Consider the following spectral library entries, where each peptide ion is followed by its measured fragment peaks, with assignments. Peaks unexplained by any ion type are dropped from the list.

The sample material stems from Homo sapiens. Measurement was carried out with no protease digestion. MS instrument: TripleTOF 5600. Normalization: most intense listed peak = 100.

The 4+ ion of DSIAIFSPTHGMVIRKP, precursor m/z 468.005
175.072 | 14 (a_2)
195.087 | 12 (int. HG)
270.193 | 11 (int. IR)
298.144 | 20 (b_3-H2O)
387.184 | 16 (b_4)
513.342 | 19 (y_4)
556.329 | 15 (y_15³⁺)
568.327 | 40 (y_10²⁺)
611.841 | 51 (y_11²⁺)
676.368 | 29 (y_12-H2O²⁺)
685.381 | 100 (y_12²⁺)
800.479 | 63 (y_7)
937.553 | 34 (y_8)
1020.595 | 12 (y_9-H2O)
1038.604 | 24 (y_9)
1553.843 | 35 (y_14)
Certainty: 99%